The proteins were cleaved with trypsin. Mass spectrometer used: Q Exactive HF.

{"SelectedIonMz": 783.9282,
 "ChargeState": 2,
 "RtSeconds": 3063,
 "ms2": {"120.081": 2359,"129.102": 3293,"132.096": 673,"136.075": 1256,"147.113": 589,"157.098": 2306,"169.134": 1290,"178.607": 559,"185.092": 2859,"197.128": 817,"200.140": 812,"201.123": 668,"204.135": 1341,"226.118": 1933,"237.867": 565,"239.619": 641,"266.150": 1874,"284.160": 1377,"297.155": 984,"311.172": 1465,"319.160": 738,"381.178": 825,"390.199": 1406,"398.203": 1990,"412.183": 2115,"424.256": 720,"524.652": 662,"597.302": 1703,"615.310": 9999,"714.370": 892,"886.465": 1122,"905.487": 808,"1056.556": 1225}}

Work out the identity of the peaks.
147.113 [y1+ +K] | 204.135 [y2+ +G] | 319.160 [y3+ +D] | 390.199 [y4+ +A] | 615.310 [y6+ +PQ] | 714.370 [y7+ +V] | 886.465 [y9+ +AT] | 1056.556 [y11+ +GL] | 185.092 [b2+ +SP] | 284.160 [b3+ +V] | 398.203 [b4+ +N] | 129.102 [y1-H2O+] | 597.302 [y6-H2O+] | 266.150 [b3-H2O+] | 381.178 [b4-NH3+] | 157.098 [a2+] | 169.134 [int PV-CO] | 197.128 [int PV] | 201.123 [int TV] | 226.118 [int PQ] | 297.155 [int PQA] | 311.172 [int PVN] | 412.183 [int PQAD] | 424.256 [int PVNL]

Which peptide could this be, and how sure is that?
{"SPVNLGLATVPQADGK": 0.99}

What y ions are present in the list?
y1, y2, y3, y4, y6, y7, y9 and y11.

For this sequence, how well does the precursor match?
The error is +0.3 ppm, given a calculated m/z of 783.9279.

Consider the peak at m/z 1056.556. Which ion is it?
The peak at m/z 1056.556 is assigned to y11+, which represents the last 11 residues (GLATVPQADGK), charge 1+.